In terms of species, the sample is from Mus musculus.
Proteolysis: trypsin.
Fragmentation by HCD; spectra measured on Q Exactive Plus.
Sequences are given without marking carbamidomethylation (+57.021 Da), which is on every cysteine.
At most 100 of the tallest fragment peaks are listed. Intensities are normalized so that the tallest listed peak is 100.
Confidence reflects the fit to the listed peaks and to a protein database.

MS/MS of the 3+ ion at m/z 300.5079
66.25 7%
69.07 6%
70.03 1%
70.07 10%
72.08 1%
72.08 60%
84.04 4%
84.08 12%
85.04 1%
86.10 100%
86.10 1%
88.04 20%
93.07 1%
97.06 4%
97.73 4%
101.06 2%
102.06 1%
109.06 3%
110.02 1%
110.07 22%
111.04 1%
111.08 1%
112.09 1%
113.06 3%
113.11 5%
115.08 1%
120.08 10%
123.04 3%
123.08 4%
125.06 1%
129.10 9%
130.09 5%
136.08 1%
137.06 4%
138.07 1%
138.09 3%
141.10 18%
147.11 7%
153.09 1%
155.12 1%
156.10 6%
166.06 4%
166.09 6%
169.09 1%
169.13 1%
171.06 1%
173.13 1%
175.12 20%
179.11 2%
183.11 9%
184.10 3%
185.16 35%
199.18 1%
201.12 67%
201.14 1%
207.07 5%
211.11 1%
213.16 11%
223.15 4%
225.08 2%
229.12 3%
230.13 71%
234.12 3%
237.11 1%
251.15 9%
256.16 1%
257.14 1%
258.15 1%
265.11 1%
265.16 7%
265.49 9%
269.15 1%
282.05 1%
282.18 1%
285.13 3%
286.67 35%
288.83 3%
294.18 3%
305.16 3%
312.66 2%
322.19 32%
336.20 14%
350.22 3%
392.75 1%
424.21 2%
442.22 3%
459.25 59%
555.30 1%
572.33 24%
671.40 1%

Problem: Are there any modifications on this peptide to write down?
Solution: Modifications to report: none.

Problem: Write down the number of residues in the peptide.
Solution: It contains 7 residues.

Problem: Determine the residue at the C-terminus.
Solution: R, arginine.

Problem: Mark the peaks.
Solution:
- y1, 175.12
- y2, 322.19
- y3, 459.25
- y3²⁺, 230.13
- y4, 572.33
- y4²⁺, 286.67
- y5, 671.40
- y5²⁺, 336.20
- y6²⁺, 392.75
- b2, 229.12
- y2-NH3, 305.16
- y3-NH3, 442.22
- y4-NH3, 555.30
- b2-H2O, 211.11
- a1, 88.04
- a2, 201.12
- int(LV-CO), 185.16
- int(LV), 213.16
- int(LH-CO), 223.15
- int(LH), 251.15
- int(HF-CO), 257.14
- int(HF), 285.13
- int(VLH), 350.22
- imm(V), 72.08
- imm(L/I), 86.10
- imm(H), 110.07
- imm(R-NH3), 112.09
- imm(F), 120.08

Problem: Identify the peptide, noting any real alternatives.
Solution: DLVLHFR, probability 99%

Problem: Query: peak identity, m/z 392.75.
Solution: The m/z 392.75 peak is y6²⁺, meaning the last 6 residues (LVLHFR), charge 2+.

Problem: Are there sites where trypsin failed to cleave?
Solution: There are none.

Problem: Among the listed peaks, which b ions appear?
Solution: b2.